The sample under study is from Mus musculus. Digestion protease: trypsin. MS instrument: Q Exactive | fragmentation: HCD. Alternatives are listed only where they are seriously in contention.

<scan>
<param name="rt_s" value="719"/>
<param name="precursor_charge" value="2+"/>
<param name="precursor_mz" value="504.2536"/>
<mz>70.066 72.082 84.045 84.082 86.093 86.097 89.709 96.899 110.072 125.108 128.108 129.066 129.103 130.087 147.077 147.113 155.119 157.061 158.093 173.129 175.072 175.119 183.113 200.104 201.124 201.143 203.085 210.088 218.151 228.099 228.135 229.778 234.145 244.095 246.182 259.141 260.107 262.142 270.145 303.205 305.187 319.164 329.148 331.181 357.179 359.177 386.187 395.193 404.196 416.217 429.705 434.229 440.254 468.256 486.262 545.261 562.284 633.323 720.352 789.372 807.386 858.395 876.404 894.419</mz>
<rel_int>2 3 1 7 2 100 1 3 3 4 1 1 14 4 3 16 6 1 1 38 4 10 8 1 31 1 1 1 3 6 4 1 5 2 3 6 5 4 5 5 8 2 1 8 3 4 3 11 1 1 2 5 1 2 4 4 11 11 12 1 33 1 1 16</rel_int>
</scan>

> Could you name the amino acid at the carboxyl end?
Lysine, i.e. K.

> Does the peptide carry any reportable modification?
Nope.

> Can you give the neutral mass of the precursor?
The expression (m/z − 1.00728) × 2 evaluates to 1006.493 Da.

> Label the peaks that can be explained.
147.113 [y1], 234.145 [y2], 434.229 [y4], 562.284 [y5], 633.323 [y6], 720.352 [y7], 807.386 [y8], 404.196 [y8++], 894.419 [y9], 201.124 [b2], 129.103 [y1-H2O], 130.087 [y1-NH3], 416.217 [y4-H2O], 545.261 [y5-NH3], 789.372 [y8-H2O], 395.193 [y8-H2O++], 876.404 [y9-H2O], 183.113 [b2-H2O], 270.145 [b3-H2O], 357.179 [b4-H2O], 173.129 [a2], 147.077 [SS-CO internal], 157.061 [SS-H2O internal], 175.072 [SS internal], 200.104 [AQ internal], 329.148 [AQE internal], 84.045 [immonium E-H2O], 84.082 [immonium K-NH3], 86.097 [immonium L/I]

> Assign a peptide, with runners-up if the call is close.
1. LSSSAQEASK	very high

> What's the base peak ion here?
Peak m/z 86.097 -> immonium L/I: the immonium ion of leucine or isoleucine.